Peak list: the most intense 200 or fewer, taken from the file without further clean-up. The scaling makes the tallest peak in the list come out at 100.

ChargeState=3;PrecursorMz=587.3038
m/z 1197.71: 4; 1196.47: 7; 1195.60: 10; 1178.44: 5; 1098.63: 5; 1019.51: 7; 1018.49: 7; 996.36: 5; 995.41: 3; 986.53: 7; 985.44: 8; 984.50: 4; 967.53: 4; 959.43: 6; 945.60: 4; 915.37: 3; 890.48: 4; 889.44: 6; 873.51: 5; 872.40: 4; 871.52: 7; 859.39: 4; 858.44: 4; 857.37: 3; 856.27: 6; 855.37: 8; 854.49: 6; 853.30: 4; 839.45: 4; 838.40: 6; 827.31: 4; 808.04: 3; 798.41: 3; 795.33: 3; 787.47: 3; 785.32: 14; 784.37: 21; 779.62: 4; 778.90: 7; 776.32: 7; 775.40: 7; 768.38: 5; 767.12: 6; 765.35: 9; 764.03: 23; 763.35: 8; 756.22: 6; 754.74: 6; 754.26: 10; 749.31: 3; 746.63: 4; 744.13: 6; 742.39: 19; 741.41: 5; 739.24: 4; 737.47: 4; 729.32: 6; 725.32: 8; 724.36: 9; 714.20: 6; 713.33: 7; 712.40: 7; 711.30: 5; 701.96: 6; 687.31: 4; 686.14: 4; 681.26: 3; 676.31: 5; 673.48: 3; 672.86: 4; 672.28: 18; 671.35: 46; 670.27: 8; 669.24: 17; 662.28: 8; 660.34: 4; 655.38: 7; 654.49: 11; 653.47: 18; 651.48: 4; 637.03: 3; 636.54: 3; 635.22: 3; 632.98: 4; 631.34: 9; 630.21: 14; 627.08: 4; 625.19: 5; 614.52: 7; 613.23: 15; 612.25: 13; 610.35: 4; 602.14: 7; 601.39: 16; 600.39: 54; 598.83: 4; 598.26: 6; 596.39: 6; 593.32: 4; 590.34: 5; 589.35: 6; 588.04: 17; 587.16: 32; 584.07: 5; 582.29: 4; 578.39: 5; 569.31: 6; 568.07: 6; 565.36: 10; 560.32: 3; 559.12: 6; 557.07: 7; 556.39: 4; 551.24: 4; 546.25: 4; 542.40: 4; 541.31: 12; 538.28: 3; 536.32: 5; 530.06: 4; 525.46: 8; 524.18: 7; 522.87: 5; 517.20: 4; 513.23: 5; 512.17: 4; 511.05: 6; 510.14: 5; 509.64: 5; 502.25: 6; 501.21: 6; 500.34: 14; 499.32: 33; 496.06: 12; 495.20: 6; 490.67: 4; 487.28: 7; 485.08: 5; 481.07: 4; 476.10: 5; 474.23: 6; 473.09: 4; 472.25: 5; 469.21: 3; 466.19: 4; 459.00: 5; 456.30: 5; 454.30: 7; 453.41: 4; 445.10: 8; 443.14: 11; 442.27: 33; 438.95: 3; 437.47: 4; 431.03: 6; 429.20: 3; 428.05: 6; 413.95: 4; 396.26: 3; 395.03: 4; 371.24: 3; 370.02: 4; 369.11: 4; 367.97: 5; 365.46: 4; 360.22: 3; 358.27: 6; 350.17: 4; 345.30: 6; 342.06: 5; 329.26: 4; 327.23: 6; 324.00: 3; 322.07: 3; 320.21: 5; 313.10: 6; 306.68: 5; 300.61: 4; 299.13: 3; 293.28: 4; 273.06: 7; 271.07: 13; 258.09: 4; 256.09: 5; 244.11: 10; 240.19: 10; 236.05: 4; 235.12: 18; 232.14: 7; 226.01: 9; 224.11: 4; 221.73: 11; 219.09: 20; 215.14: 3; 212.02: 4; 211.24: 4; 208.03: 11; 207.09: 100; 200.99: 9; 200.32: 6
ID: SFSDKPINEAATGPIGR, probability 99%
Modified residues: none
Molecular formula: C76H122N22O26
Calculated monoisotopic mass: 1758.8901 Da
Bonds covered: 12 of 16
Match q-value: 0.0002
Cleavage: one end was not made by the enzyme
Stretches of unproven order: S1-F2, S3-K5, G16-R17
What each peak is: 207.09 a2 | 221.73 y4^2 | 232.14 y2 | 235.12 b2 | 345.30 y3 | 442.27 y4 | 443.14 y4 isotope | 499.32 y5 | 500.34 y5 isotope | 565.36 b5 | 600.39 y6 | 601.39 y6 isotope | 653.47 y13-H2O^2 or y7-H2O | 662.28 b6 | 671.35 y7 | 672.28 y7 isotope | 742.39 y8 | 763.35 y15^2 | 765.35 b15^2 | 775.40 b7 | 784.37 b16-H2O^2 | 871.52 y9 | 889.44 b8 | 890.48 b8 isotope | 1018.49 b9 | 1098.63 y11 | 1195.60 y12 | 1196.47 y12 isotope

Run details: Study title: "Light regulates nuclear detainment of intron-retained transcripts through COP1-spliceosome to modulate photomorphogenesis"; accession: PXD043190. The sample was sourced from Arabidopsis thaliana. The sample: genotype: DCS6 overexpression (YFP tag); treatment: immunoprecipitation bait DCS6 (YFP tag). The peptides result from digestion with trypsin. The instrument was Orbitrap Fusion, and the fragmentation method was HCD. Fragment masses are of low resolution, good to about 0.5 m/z.